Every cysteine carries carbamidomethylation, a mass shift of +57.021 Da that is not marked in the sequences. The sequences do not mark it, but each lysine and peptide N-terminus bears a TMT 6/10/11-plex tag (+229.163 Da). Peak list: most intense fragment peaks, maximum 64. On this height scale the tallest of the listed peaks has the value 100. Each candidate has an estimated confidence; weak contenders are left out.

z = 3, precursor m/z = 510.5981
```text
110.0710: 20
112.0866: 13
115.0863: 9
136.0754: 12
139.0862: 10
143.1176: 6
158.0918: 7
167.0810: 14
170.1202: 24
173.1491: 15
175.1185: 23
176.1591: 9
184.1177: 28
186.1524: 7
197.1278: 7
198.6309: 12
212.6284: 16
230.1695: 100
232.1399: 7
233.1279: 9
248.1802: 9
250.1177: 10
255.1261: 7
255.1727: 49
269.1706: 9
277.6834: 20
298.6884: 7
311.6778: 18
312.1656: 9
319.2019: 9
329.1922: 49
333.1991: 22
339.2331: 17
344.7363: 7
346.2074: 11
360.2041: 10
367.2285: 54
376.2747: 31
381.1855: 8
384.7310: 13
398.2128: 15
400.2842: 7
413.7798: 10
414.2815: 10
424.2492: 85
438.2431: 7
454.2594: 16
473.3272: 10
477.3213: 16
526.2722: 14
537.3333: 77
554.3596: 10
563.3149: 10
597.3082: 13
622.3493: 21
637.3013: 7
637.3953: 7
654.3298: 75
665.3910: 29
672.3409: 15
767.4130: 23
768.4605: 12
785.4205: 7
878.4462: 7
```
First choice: HGLQLGAQS[Phospho]PGR [99%]
Modifications: phosphorylation on S9; Molecular formula: C59[13C]4H106N20[15N]O21P; Error: +0.7 ppm; Protein match: Zinc finger protein 687 (ZNF687, Q8N1G0); Species: Homo sapiens; Observed mass: 1528.772 Da
Ions assigned: {"imm(H)": 110.0710, "imm(R-NH3)": 112.0866, "y1-NH3": 158.0918, "y1": 175.1185, "b1^2": 184.1177, "b2^2": 212.6284, "intact tag": 230.1695, "y2": 232.1399, "b3^2": 269.1706, "y3-NH3": 312.1656, "y3": 329.1922, "b4^2": 333.1991, "a1": 339.2331, "b1": 367.2285, "y4-H3PO4": 398.2128, "b2": 424.2492, "y5-H3PO4": 526.2722, "b3": 537.3333, "y6-H3PO4": 597.3082, "a4": 637.3953, "y7-H3PO4": 654.3298, "b4": 665.3910, "y8-H3PO4": 767.4130}

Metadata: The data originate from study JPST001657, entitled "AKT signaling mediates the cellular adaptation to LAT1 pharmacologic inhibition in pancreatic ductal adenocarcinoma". Source organism: Homo sapiens. Protease for the digest: trypsin. The mass spectrometer was Q Exactive.